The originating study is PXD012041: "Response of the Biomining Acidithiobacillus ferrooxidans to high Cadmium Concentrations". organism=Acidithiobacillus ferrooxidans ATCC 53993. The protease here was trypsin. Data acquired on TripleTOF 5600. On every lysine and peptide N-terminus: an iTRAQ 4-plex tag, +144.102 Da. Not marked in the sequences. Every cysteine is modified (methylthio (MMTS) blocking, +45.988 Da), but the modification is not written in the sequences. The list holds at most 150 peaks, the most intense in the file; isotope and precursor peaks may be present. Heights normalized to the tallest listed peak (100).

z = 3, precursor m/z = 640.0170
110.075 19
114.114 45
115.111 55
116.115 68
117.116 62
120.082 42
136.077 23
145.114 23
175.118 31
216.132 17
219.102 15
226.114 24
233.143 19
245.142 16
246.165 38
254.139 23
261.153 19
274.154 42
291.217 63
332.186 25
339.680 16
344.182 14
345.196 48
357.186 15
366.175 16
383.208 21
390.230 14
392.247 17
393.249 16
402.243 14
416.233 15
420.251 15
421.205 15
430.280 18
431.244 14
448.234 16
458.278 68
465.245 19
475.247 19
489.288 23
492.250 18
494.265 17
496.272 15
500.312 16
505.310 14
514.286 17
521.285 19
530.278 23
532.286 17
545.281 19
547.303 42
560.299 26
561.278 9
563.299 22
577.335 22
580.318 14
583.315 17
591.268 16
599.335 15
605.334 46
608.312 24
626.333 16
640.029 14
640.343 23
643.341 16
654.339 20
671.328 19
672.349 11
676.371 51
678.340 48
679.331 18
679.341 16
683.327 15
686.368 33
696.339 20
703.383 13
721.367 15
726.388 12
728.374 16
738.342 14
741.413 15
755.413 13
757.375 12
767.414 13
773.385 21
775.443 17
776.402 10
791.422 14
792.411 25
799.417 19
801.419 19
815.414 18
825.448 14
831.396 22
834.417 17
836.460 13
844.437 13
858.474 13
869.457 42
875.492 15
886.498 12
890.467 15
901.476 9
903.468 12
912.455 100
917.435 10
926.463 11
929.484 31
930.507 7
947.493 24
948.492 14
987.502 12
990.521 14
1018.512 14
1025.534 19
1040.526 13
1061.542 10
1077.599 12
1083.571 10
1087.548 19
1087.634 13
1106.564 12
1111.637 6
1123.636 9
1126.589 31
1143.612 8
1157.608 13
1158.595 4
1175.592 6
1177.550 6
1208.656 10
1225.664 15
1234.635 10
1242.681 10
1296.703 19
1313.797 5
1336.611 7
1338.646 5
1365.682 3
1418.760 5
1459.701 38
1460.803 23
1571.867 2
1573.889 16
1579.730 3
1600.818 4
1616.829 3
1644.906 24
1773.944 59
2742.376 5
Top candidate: EALFAVTIPERPGAFR (confidence 99%)
Modifications: only the fixed ones | Elemental formula: C86[13C]3H140N23[15N]O23 | Explained intensity: 37% | Bond coverage: 9 of 15 | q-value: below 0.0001 | Protein: L-threonine dehydratase (ilvA, A0A2W1K604) | Location: 342-357 | Organism: Acidithiobacillus ferrooxidans | Neutral mass: 1917.029 Da | Residues whose order the peaks leave open: T7-I8, P9-R11, P12-F15
Matched peaks:
tag reporter: 114.114
tag reporter: 115.111
tag reporter: 116.115
tag reporter: 117.116
F immonium: 120.082
y1: 175.118
b1: 274.154
b2: 345.196
a3: 430.280
b3: 458.278
y8^2: 465.245
y5-NH3: 530.278
y5: 547.303
y10-H2O^2: 563.299
b4: 605.334
internal PERPGA: 608.312
precursor^3: 640.029
b5: 676.371
y6-NH3: 686.368
b12-NH3^2: 726.388
b6: 775.443
y7-NH3: 815.414
b7-H2O: 858.474
y8-NH3: 912.455
y8: 929.484
y9-NH3: 1025.534
y10-NH3: 1126.589
y10: 1143.612
y11-NH3: 1225.664
y11: 1242.681
y12-NH3: 1296.703
y13: 1460.803
y14: 1573.889
y15: 1644.906